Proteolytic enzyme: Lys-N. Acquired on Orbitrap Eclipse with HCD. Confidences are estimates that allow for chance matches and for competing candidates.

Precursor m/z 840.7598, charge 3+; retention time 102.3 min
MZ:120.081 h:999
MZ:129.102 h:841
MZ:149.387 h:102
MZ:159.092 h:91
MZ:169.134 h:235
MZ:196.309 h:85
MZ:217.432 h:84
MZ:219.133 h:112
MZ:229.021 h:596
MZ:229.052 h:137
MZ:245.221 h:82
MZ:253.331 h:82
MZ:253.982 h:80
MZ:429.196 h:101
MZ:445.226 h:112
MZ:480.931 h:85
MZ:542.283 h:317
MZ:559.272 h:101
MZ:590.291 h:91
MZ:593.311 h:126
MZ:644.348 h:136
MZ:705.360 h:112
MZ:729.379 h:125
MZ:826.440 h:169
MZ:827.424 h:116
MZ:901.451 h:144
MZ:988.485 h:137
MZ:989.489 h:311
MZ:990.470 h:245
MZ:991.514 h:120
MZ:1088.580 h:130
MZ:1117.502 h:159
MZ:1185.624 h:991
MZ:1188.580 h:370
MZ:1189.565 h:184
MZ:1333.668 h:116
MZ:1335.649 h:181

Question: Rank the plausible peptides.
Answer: KFDLNSPWEAFPVYRQPPESL (confidence 99%)

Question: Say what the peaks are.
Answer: imm. F 120.08 | y10 1185.62 | b10 1188.58 | y5 542.28 | y8 989.49 | b11 1335.65 | y7 826.44 | b8 988.49 | internal-PVYRQ 644.35 | y9 1088.58 | y10²⁺ 593.31 | y4 445.23 | b6 705.36 | y2 219.13 | b9²⁺ 559.27 | imm. W 159.09